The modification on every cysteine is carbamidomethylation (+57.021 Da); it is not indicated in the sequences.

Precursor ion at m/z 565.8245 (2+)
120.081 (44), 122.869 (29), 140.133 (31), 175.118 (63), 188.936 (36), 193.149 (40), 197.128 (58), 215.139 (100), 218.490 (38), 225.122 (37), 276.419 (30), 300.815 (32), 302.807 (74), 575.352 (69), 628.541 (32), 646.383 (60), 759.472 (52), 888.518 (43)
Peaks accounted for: 175.118: y1 +R | 575.352: y5 | 646.383: y6 +A | 759.472: y7 +L | 888.518: y8 +E | 225.122: b2-H2O | 215.139: a2
Top hit: ELELALLSSR (confidence 0.99)
Mods: none
Matched intensity: 49%
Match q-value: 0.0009
Protein match: Porphobilinogen deaminase (hemC, B4F1X3)
Taxon: Proteus mirabilis
Neutral mass: 1129.634 Da

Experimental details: Organisms in this study: Candida albicans and Proteus mirabilis HI4320. Conditions of this sample: strain: HI4320; medium: KBM cell culture medium; treatment: none (unconditioned medium); time: 5 h. For digestion, trypsin was used. Acquisition instrument: Q Exactive HF.